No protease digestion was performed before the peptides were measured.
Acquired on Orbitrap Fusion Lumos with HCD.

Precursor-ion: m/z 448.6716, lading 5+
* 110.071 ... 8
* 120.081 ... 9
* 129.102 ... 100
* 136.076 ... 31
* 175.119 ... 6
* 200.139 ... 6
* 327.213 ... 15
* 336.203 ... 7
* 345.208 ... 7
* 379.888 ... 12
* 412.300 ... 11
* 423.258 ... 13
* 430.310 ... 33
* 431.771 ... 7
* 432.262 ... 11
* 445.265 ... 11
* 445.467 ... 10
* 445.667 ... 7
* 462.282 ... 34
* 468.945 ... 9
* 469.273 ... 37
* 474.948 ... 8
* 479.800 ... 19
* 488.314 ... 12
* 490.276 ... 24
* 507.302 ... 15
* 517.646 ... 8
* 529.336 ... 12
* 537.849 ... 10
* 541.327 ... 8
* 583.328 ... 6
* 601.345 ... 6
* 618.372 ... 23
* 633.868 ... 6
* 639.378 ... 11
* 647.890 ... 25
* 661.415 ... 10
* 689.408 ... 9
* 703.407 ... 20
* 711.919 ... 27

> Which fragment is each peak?
175.119 y1 +R | 431.771 y6²⁺ | 488.314 y7²⁺ +I | 537.849 y8²⁺ +V | 647.890 y10²⁺ +GY | 432.262 y10³⁺ | 711.919 y11²⁺ +Q | 474.948 y11³⁺ | 517.646 y12³⁺ +K | 541.327 y13³⁺ +A | 327.213 b3 +RLG | 490.276 b4 +Y | 618.372 b5 +K | 689.408 b6 +A | 345.208 b6²⁺ | 583.328 b10²⁺ | 423.258 y6-NH3²⁺ | 479.800 y7-NH3²⁺ | 529.336 y8-NH3²⁺ | 639.378 y10-NH3²⁺ | 703.407 y11-NH3²⁺ | 601.345 b5-NH3 | 336.203 b6-H2O²⁺ | 462.282 a4 | 661.415 a6 | 445.265 precursor-NH3⁵⁺ | 200.139 internal KA | 136.076 imm Y | 445.467 precursor-NH3⁵⁺ 13C | 445.667 precursor-NH3⁵⁺ 13C2

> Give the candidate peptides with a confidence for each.
1) RLGYKAKQGYVIYRIRVR 99%

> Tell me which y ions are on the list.
y1, y6, y7, y8, y10, y11, y12 and y13.

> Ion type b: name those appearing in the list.
b3, b4, b5, b6 and b10.

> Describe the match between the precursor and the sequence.
Theory gives m/z 448.6718; the error is then -0.4 ppm.